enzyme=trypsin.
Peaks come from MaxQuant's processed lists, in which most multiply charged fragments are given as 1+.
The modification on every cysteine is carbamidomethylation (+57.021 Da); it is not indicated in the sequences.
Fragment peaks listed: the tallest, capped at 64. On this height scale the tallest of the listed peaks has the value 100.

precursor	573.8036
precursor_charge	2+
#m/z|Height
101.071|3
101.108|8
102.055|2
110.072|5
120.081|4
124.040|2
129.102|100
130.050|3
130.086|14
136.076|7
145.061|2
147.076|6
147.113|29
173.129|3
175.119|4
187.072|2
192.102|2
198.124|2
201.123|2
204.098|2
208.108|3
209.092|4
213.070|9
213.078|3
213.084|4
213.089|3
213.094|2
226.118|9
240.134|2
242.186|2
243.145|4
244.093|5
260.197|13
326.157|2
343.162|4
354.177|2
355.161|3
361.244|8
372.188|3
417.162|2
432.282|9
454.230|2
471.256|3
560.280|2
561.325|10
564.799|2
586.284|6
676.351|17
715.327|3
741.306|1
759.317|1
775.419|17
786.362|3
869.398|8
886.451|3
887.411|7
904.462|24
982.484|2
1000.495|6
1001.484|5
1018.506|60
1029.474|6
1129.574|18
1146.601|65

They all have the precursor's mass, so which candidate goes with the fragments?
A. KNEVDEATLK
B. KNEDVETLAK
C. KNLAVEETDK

Option: A; peptide: KNEVDEATLK. The matched b and y ions number 17 for A, 11 for B and 5 for C.

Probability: 99%
Interpreted peaks: [(101.108, "a1"), (102.055, "E immonium"), (129.102, "y1-H2O"), (130.086, "y1-NH3"), (147.113, "y1"), (226.118, "b2-NH3"), (242.186, "y2-H2O"), (243.145, "b2"), (244.093, "internal NE"), (260.197, "y2"), (343.162, "internal NEV"), (354.177, "b3-H2O"), (355.161, "b3-NH3"), (361.244, "y3"), (372.188, "b3"), (417.162, "internal DEAT"), (432.282, "y4"), (454.230, "b4-NH3"), (471.256, "b4"), (561.325, "y5"), (564.799, "parent-H2O(2+)"), (586.284, "b5"), (676.351, "y6"), (715.327, "b6"), (775.419, "y7"), (786.362, "b7"), (869.398, "b8-H2O"), (886.451, "y8-H2O"), (887.411, "b8"), (904.462, "y8"), (982.484, "b9-H2O"), (1000.495, "b9"), (1001.484, "y9-NH3"), (1018.506, "y9"), (1146.601, "parent")]